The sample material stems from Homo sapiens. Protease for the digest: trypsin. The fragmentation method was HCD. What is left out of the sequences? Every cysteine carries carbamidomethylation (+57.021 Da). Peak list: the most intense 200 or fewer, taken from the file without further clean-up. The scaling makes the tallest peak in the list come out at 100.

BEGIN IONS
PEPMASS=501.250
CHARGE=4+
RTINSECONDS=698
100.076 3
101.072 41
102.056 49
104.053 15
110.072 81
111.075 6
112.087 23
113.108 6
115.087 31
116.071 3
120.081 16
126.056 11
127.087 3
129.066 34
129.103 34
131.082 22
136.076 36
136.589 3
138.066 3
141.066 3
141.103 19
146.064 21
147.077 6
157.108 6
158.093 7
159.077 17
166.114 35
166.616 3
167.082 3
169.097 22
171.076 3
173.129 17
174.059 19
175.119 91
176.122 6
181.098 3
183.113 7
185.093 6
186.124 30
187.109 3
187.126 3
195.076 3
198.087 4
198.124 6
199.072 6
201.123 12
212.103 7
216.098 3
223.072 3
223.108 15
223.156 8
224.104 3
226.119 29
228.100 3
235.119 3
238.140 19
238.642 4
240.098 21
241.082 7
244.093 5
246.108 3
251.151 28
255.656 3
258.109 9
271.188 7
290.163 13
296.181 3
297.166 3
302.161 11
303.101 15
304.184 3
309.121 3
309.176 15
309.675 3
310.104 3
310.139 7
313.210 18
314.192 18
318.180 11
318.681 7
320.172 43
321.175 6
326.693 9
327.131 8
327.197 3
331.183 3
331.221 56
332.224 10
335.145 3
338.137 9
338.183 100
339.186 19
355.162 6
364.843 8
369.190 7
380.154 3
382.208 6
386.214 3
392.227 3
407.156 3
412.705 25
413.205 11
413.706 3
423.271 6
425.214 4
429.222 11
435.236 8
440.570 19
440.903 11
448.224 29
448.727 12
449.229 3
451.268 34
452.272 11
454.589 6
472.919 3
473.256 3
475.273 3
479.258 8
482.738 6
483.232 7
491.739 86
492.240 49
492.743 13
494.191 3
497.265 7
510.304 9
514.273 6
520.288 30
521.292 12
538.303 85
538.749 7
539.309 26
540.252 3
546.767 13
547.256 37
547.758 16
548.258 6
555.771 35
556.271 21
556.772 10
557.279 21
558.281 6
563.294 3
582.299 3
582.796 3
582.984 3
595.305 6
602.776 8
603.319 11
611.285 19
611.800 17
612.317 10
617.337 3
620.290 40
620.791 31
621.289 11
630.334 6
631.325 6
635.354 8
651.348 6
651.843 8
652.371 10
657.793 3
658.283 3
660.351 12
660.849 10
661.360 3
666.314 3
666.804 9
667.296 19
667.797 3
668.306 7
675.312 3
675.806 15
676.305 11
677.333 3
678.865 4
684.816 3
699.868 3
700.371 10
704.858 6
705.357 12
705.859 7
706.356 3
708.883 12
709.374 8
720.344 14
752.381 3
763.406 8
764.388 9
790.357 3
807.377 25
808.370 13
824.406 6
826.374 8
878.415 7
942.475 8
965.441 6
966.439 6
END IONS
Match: SLHLSPQEQSASYQDRR (very strong, 99%)
Mods: none; Chemical formula: C83H132N28O30; Share of listed intensity explained: 68%; Cleavages seen: 13 of 16; From protein: Kinetochore-associated protein DSN1 homolog (DSN1, Q9H410); Protein positions: 77-93; Protein's organism: Homo sapiens; Measured neutral mass: 2000.971 Da; Residues the ladder does not order: S1-L2, Y13-D15
Assigned peaks: 101.072 (Q immonium); 102.056 (E immonium); 110.072 (H immonium); 111.075 (H immonium 13C); 112.087 (R-NH3 immonium); 131.082 (int SA-CO); 136.076 (Y immonium); 141.066 (int SA-H2O); 157.108 (y1-H2O); 158.093 (y1-NH3); 159.077 (int SA); 166.114 (y2++); 166.616 (y2++ 13C); 167.082 (int SP-H2O); 173.129 (a2); 175.119 (y1); 176.122 (y1 13C); 183.113 (b2-H2O); 185.093 (int SP); 198.087 (int QS-H2O); 198.124 (int PQ-CO); 201.123 (b2); 216.098 (int QS); 223.156 (int LH-CO); 226.119 (int PQ); 228.100 (int SAS-H2O); 240.098 (int QE-H2O); 244.093 (int QD); 246.108 (int SAS); 251.151 (int LH); 258.109 (int QE); 309.176 (b6-H2O++); 309.675 (b6-H2O++ 13C); 313.210 (y2-H2O); 314.192 (y2-NH3); 318.180 (b6++); 318.681 (b6++ 13C); 320.172 (b3-H2O); 321.175 (b3-H2O 13C); 331.221 (y2); 332.224 (y2 13C); 338.183 (b3); 339.186 (b3 13C); 355.162 (int PQE); 369.190 (y5++); 382.208 (b7++); 407.156 (int YQD); 412.705 (y6++); 413.205 (y6++ 13C); 413.706 (y6++ 13C2); 423.271 (a4); 429.222 (y3-NH3); 435.236 (int HLSP); 448.224 (y7++); 448.727 (y7++ 13C); 449.229 (y7++ 13C2); 451.268 (b4); 452.272 (b4 13C); 482.738 (y8-H2O++); 483.232 (y8-NH3++); 491.739 (y8++); 492.240 (y8++ 13C); 492.743 (y8++ 13C2); 494.191 (int SYQD); 510.304 (a5); 520.288 (b5-H2O); 521.292 (b5-H2O 13C); 538.303 (b5); 539.309 (b5 13C); 546.767 (y9-H2O++); 547.256 (y9-NH3++); 547.758 (y9-NH3++ 13C); 548.258 (y9-NH3++ 13C2); 555.771 (y9++); 556.271 (y9++ 13C); 556.772 (y9++ 13C2); 557.279 (y4-NH3); 558.281 (y4-NH3 13C); 611.285 (y10-H2O++); 617.337 (b6-H2O); 620.290 (y10++); 620.791 (y10++ 13C); 621.289 (y10++ 13C2); 635.354 (b6); 675.312 (y11-H2O++); 675.806 (y11-NH3++); 676.305 (y11-NH3++ 13C); 720.344 (y5-NH3); 763.406 (b7); 807.377 (y6-NH3); 824.406 (y6); 878.415 (y7-NH3); 965.441 (y8-NH3); 966.439 (y8-NH3 13C)